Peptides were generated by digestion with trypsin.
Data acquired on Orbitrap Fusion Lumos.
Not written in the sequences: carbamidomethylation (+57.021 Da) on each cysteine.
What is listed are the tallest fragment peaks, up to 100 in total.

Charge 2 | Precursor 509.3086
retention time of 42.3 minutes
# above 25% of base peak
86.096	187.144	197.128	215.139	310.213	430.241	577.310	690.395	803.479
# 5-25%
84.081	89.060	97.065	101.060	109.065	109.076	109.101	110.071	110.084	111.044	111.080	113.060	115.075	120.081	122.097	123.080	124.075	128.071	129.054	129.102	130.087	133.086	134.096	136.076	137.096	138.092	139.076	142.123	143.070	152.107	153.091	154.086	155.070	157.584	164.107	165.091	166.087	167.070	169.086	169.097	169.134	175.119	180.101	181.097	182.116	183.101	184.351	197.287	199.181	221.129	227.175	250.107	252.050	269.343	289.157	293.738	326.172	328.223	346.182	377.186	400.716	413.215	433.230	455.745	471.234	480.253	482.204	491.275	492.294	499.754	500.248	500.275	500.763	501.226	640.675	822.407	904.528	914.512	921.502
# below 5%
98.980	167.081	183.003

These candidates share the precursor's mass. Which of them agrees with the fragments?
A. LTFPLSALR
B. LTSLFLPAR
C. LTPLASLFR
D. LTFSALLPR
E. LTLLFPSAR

Answer: E
The number of matched b and y ions is 4 for A, 4 for B, 4 for C, 4 for D and 9 for E.

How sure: secure, 99%
Peak annotations: 86.096: Imm-L/I; 120.081: Imm-F; 175.119: y1; 187.144: a2; 197.128: b2-H2O; 199.181: int LL-CO; 215.139: b2; 227.175: int LL; 289.157: y5(2+); 310.213: b3-H2O; 328.223: b3; 413.215: y4-NH3; 430.241: y4; 577.310: y5; 690.395: y6; 803.479: y7; 904.528: y8